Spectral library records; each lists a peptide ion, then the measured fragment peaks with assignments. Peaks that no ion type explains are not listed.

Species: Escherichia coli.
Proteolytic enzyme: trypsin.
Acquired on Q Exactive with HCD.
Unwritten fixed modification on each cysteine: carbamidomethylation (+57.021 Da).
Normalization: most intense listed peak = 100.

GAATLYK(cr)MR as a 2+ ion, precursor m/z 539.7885
-----
665.344,100 y4
778.428,52 y5
175.119,44 y1
129.066,43 b2
879.476,32 y6
502.281,31 y3
101.071,25 a2
155.082,20 int(AT-H2O)
136.076,19 immonium Y
187.144,19 int(TL-CO)
283.140,17 b4-H2O
200.103,16 b3
173.092,13 int(AT)
950.512,13 y7
306.159,12 y2
197.129,10 int(TL-H2O)
360.191,10 int(YK(cr))
396.225,8 b5-H2O
301.150,8 b4
145.097,8 int(AT-CO)
215.138,6 int(TL)
485.254,6 y3-NH3
158.092,5 y1-NH3
932.499,5 y7-H2O
466.755,5 y7-H2O^2
112.087,4 immonium R-NH3
473.276,4 int(LYK(cr))
648.314,2 y4-NH3
-----
ID confidence: high

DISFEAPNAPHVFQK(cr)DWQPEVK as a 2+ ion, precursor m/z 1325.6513
-----
472.277,100 y4
246.181,30 y2
227.102,26 int(PE)
326.171,19 int(PEV)
994.505,18 y16^2
786.413,17 y6
1705.870,13 y13
364.150,11 int(SFE)
1372.689,11 y10
201.123,11 a2
298.140,11 b3-H2O
316.149,10 b3
283.140,10 int(APN)
445.209,9 b4-H2O
1989.004,9 y16 isotope
583.311,9 y5-NH3
235.108,9 int(SF)
229.117,9 b2
592.261,8 b5
1030.025,8 y17^2
129.102,8 y1-H2O
120.081,7 immonium F
901.438,7 y7
663.297,7 b6
147.113,7 y1
1988.016,7 y16
212.103,7 int(PN)
2179.027,7 b18
277.118,7 int(FE)
207.112,7 int(SF-CO)
1864.888,6 b16
945.430,6 b9
1202.595,6 y20-H2O^2
582.327,6 y5-H2O
348.155,6 int(FEA)
853.439,5 y13^2
1278.613,5 b12
435.184,5 int(SFEA)
1179.542,5 b11
1317.144,5 precursor-NH3^2
616.319,5 int(PNAPHV)
454.268,4 y4-H2O
199.107,4 int(PE-CO)
1097.563,4 y8
645.289,4 b6-H2O
159.092,4 immonium W
600.341,4 y5
228.170,4 y2-H2O
1471.756,3 y11
-----
ID confidence: high

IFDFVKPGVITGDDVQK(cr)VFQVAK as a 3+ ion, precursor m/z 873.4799
-----
120.081,100 immonium F
129.102,89 y1-H2O
233.165,52 a2
592.346,39 y5
218.150,33 y2
376.187,25 b3
691.415,24 y6
147.113,23 y1
101.071,22 immonium Q
317.218,21 y3
261.159,20 b2
571.322,20 int(QK(cr)VF)
200.139,20 y2-H2O
887.533,20 y7
1015.595,17 y8
445.278,17 y4
375.203,14 int(VFQ)
130.087,13 y1-NH3
410.172,12 int(FDF)
254.150,11 int(PGV)
1003.561,11 b9
389.131,11 int(TGDD)
367.234,10 int(PGVI)
382.246,10 int(VKPG)
999.562,10 y8-NH3 isotope
622.321,9 b5
509.240,9 int(FDFV)
998.564,9 y8-NH3
428.251,8 y4-NH3
424.255,8 int(VQK(cr))
495.260,8 a4
201.124,8 y2-NH3
523.255,8 b4
362.172,7 int(DFV)
1504.768,7 b14
-----
ID confidence: high

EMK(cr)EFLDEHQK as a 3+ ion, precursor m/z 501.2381
-----
110.072,100 immonium H
120.081,45 immonium F
439.201,26 b3-H2O
656.302,22 y5
129.102,17 y1-H2O
104.053,15 immonium M
102.055,14 a1
769.381,13 y6
101.071,11 immonium Q
258.144,10 y2-NH3
412.231,10 y3
541.275,10 y4
916.446,9 y7
568.243,9 b4-H2O
382.135,8 int(DEH)
233.095,8 a2
257.160,8 y2-H2O
130.086,7 y1-NH3
147.113,7 y1
514.244,6 y8-H2O^2
523.260,6 y8^2
275.171,6 y2
-----
ID confidence: high

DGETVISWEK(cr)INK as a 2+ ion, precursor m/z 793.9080
-----
385.135,100 b4-H2O
972.514,81 y7
1085.599,77 y8
484.205,61 b5-H2O
147.113,43 y1
302.099,43 b3
129.103,40 y1-H2O
261.156,32 y2
403.146,31 b4
599.279,30 int(SWEK(cr))
885.485,25 y6
213.087,25 int(ET-H2O)
173.056,25 b2
570.362,25 y4
102.055,23 immonium E
374.241,22 y3
201.123,22 int(TV)
173.128,21 int(TV-CO)
326.173,20 int(EK(cr))
270.109,20 int(GET-H2O)
512.250,19 int(WEK(cr))
699.404,19 y5
130.086,17 y1-NH3
502.215,17 b5
187.071,16 int(GE)
1184.660,16 y9
308.160,14 int(EK(cr)-H2O)
231.097,12 int(ET)
159.091,11 immonium W
288.119,7 int(GET)
474.219,6 a5
145.061,6 a2
-----
ID confidence: high

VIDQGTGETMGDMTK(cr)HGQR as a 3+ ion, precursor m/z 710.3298
-----
185.165,100 a2
1097.518,35 y9
360.199,31 y3
497.257,30 y4
213.160,28 b2
175.119,20 y1
925.467,18 y7
244.093,18 int(DQ)
1228.559,17 y10
794.428,16 y6
837.372,16 y15^2
665.306,15 y11^2
1329.601,14 y11
758.337,14 y13^2
958.913,13 y17^2
693.382,13 y5
892.891,12 y16-NH3^2
187.071,11 int(GE)
288.119,9 int(TGE)
328.187,8 b3
809.362,7 y14^2 isotope
301.113,7 int(DQG)
614.783,7 y10^2
549.263,6 y9^2
828.361,6 y15-H2O^2
1040.498,6 y8
159.076,6 int(GT)
229.119,6 int(ID)
808.855,6 y14^2
950.412,6 y17-NH3^2
270.108,5 int(TGE-H2O)
101.071,5 immonium Q
303.177,4 y2
656.300,4 y11-H2O^2
104.053,4 immonium M
110.072,3 immonium H
216.099,3 int(GTG)
-----
ID confidence: high